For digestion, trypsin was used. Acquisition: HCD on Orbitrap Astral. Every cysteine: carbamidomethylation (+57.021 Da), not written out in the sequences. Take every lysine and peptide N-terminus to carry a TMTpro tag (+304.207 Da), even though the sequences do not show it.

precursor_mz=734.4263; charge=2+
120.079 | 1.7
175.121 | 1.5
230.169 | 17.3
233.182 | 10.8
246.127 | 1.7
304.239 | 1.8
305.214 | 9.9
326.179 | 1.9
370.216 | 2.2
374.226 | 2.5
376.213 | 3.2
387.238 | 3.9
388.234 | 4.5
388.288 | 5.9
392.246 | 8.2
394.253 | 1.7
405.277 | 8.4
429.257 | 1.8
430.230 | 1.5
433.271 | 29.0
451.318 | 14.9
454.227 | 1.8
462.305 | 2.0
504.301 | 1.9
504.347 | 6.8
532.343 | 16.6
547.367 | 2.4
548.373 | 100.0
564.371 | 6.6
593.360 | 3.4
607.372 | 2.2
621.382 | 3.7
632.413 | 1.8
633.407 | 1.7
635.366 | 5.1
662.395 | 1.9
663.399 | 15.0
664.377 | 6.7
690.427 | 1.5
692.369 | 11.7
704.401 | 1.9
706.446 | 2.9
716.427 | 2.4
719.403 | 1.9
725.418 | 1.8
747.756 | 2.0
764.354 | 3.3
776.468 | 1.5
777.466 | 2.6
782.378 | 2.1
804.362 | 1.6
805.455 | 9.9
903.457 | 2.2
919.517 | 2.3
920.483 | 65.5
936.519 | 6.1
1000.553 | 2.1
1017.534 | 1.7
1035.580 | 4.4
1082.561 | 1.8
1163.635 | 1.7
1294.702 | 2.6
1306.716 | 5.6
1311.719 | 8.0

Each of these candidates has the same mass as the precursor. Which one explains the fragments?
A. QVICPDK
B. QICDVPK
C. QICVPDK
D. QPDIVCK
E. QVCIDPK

E
For the b and y ions, the match counts are 8 for A, 6 for B, 6 for C, 4 for D and 12 for E.

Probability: 99%
Fragment annotation:
ion	m/z
y2	548.373
b5	920.483
b1	433.271
b2	532.343
y3	663.399
y1	451.318
b3	692.369
b4	805.455
cleaved tag	305.214
a1	405.277
a2	504.347
a3	664.377
y5	936.519
y6	1035.580
b5-NH3	903.457
p-H2O++	725.418
b6	1017.534
y4	776.468